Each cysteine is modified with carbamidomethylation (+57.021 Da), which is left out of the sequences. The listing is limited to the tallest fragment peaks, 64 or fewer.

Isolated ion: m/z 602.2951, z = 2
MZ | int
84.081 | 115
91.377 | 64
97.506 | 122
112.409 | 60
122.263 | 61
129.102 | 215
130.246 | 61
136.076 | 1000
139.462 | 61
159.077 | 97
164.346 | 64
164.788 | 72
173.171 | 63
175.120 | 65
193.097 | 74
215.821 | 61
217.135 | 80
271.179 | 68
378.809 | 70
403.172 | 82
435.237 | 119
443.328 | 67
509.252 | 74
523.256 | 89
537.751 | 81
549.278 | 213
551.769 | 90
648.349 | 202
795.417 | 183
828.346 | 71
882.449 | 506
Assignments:
136.076 imm(Y)
882.449 y7
129.102 y1-H2O
549.278 y4
648.349 y5
795.417 y6
435.237 y3
84.081 imm(K-NH3)
159.077 b2
551.769 y9 2+
523.256 y8 2+
403.172 internal NCK
Shortlist: {"TGYSFVNCKK": "confident"}
Chemical formula: C53H82N14O16S; Calculated monoisotopic mass: 1202.5754 Da; Precursor mass error: +0.2 ppm; Matched intensity: 68%; Bonds covered: 7 of 9; Neutral mass: 1202.576 Da

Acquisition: Species listed for the study: Homo sapiens and Mus musculus. Digestion: trypsin. Instrument = Q Exactive.